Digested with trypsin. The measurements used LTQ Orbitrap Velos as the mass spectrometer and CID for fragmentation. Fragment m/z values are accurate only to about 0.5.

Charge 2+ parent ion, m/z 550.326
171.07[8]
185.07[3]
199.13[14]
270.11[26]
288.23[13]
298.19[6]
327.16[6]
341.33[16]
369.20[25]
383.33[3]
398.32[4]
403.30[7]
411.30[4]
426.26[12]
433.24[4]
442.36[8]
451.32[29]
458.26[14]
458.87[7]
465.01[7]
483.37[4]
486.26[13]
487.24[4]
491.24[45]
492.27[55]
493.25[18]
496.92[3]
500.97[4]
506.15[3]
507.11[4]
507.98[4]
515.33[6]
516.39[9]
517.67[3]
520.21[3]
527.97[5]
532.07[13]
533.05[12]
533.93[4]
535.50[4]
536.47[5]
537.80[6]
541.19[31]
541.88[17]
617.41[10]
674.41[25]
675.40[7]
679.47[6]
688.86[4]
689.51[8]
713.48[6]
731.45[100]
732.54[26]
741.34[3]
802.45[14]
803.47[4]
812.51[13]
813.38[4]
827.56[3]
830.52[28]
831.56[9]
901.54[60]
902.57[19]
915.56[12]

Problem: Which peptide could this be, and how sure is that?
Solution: VVAVGGTIDLR
Est. probability: 99%
Could also be: none

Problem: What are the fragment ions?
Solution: 731.45 = y7; 901.54 = y9; 541.19 = p-H2O++; 451.32 = y9++; 830.52 = y8; 732.54 = y7 iso1; 270.11 = b3; 674.41 = y6; 369.20 = b4; 902.57 = y9 iso1; 341.33 = a4; 199.13 = b2; 288.23 = y2; 812.51 = b9; 426.26 = b5; 617.41 = y5; 831.56 = y8 iso1; 516.39 = y4; 171.07 = a2; 403.30 = y3; 675.40 = y6 iso1; 713.48 = y7-H2O; 679.47 = b8-H2O; 483.37 = b6; 398.32 = a5

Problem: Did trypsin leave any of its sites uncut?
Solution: Missed cleavages: none.

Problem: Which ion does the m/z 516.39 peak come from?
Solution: m/z 516.39 is assigned as y4, that is, the last 4 residues (IDLR), charge 1+.